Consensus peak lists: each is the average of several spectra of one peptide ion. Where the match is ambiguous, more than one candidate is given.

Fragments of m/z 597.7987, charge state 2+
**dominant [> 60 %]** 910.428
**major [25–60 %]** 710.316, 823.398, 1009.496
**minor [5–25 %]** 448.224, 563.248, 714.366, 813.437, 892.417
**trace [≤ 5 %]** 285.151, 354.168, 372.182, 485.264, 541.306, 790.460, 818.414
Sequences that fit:
1) GQVSLFDWSR: secure
Mods: none
Calculated monoisotopic mass: 1193.5829 Da
Intensity explained: 91%
Stretches of unproven order: G1-Q2, W8-R10
Matched peaks: 285.15: b3, 354.17: b4-18, 372.18: b4, 448.22: y3, 485.26: b5, 563.25: y4, 710.32: y5, 823.40: y6, 892.42: y7-18, 910.43: y7, 1009.50: y8

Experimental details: The sample material stems from Zea mays. Precursors were fragmented using CID.